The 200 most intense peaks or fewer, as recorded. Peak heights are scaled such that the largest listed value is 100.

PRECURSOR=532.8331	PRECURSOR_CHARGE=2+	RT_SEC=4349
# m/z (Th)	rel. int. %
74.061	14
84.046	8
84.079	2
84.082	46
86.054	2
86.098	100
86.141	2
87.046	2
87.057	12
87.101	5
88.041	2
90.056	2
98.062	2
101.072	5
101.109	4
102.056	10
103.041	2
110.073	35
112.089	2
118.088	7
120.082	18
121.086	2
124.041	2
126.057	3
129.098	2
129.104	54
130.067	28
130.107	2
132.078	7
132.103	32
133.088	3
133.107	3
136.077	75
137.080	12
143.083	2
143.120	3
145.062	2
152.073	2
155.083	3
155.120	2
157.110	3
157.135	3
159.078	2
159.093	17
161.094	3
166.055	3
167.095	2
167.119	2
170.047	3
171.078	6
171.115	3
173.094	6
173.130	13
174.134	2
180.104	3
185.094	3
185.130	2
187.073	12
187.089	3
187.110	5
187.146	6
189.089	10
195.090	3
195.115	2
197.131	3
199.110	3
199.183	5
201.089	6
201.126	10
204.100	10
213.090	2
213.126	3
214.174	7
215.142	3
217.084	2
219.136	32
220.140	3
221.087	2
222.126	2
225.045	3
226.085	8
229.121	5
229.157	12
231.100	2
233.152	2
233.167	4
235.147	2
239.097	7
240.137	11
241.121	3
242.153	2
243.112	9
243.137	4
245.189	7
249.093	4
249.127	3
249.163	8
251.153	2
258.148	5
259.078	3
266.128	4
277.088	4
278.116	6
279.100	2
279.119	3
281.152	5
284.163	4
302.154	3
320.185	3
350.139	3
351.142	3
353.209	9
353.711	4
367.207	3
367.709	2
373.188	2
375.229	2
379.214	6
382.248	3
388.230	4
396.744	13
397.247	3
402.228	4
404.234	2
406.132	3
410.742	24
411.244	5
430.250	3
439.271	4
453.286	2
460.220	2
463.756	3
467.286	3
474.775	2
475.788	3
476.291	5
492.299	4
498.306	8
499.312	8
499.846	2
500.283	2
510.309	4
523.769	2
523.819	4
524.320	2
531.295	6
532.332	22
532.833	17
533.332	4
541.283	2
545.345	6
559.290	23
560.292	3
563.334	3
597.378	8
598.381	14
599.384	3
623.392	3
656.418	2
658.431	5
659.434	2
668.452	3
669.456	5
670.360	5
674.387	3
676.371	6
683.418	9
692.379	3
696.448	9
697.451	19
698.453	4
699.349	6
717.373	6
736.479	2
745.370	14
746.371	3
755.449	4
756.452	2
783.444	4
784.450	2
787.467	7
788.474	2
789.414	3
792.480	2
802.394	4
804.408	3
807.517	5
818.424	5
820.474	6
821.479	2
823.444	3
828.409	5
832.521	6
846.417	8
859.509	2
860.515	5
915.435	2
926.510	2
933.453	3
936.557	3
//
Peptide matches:
#1 KEALLAGHLL (prob. 99%)
Elemental formula: C49H85N13O13 | Cleavages seen: 9 of 9 | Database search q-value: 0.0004 | Taxon: Homo sapiens | Order not fixed by the main ion series: none
Peak assignments:
m/z 84.046: imm(E-18)
m/z 84.082: imm(K-17)
m/z 86.098: imm(L/I)
m/z 101.109: a1
m/z 102.056: imm(E)
m/z 110.073: imm(H)
m/z 132.103: y1
m/z 133.107: y1 isotope
m/z 240.137: b2-18
m/z 241.121: b2-17
m/z 242.153: internal LAG
m/z 245.189: y2
m/z 258.148: b2
m/z 266.128: internal AGH
m/z 379.214: internal LAGH
m/z 382.248: y3
m/z 402.228: b8-17^2
m/z 410.742: b8^2
m/z 411.244: b8^2 isotope
m/z 439.271: y4
m/z 467.286: b9^2
m/z 510.309: y5
m/z 532.833: p^2
m/z 533.332: p^2 isotope
m/z 623.392: y6
m/z 683.418: b7
m/z 736.479: y7
m/z 792.480: a8
m/z 807.517: y8
m/z 820.474: b8
m/z 821.479: b8 isotope
m/z 936.557: y9
Looks chimeric with: M[+15.9949]EEIGRISI (2+), giving y2 219.136, b2 277.088, b3 406.132, y5 545.345, y6 658.431, y7 787.467

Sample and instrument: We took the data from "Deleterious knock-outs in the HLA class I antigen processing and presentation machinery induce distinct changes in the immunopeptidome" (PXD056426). Taxon: Homo sapiens. Undigested sample; no protease applied. MS/MS on Q Exactive HF, fragmentation by HCD.